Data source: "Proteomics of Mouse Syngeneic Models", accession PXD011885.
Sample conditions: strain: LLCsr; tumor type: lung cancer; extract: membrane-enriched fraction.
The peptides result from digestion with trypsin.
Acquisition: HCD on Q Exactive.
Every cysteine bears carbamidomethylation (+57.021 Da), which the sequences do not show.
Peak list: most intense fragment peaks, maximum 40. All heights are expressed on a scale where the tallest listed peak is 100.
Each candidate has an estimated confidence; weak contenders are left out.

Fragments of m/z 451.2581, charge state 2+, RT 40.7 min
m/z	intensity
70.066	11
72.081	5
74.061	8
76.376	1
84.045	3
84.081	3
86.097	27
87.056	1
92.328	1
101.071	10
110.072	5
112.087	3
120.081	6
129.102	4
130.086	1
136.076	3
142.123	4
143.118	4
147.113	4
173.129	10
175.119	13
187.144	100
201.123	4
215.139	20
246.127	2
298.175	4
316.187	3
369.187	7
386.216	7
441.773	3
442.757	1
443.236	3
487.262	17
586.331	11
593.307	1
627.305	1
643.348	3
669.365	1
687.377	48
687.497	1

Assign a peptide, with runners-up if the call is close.
TITVTPNR 99%

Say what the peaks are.
175.119 = y1 +R | 386.216 = y3 +PN | 487.262 = y4 +T | 586.331 = y5 +V | 687.377 = y6 +T | 215.139 = b2 +TI | 316.187 = b3 +T | 369.187 = y3-NH3 | 669.365 = y6-H2O | 298.175 = b3-H2O | 74.061 = a1 | 187.144 = a2 | 173.129 = int(TV-CO) | 201.123 = int(TV) | 70.066 = imm. P | 72.081 = imm. V | 86.097 = imm. L/I | 87.056 = imm. N | 112.087 = imm. R-NH3

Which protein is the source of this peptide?
Integrin alpha-6 (Itga6, Q61739), residues 473 to 480 (shared; other genes: 1).

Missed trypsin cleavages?
No site was missed.